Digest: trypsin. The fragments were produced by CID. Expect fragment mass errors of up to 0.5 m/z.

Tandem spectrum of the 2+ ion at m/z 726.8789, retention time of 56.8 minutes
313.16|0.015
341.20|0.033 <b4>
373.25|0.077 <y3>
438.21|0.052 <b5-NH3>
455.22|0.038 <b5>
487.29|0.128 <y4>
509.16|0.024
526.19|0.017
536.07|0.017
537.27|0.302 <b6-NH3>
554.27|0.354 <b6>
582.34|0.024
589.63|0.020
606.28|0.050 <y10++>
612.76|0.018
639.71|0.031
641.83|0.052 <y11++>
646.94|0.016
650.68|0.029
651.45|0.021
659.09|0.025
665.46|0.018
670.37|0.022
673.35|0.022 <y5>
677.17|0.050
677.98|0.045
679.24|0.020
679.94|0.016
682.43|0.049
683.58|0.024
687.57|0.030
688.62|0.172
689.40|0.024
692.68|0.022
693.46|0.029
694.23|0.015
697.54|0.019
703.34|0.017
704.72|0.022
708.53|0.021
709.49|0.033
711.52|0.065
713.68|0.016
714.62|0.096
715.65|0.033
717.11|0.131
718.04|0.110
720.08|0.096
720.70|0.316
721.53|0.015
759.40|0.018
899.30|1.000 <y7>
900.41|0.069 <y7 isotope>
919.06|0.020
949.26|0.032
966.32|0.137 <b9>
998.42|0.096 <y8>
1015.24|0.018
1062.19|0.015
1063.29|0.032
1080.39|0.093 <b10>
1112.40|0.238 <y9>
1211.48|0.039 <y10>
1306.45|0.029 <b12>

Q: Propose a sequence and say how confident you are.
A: GIAVNVPEWNPEK, probability 99%

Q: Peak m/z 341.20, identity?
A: Ion: b4. m/z: 341.20. Corresponds to the first 4 residues (GIAV), charge 1+.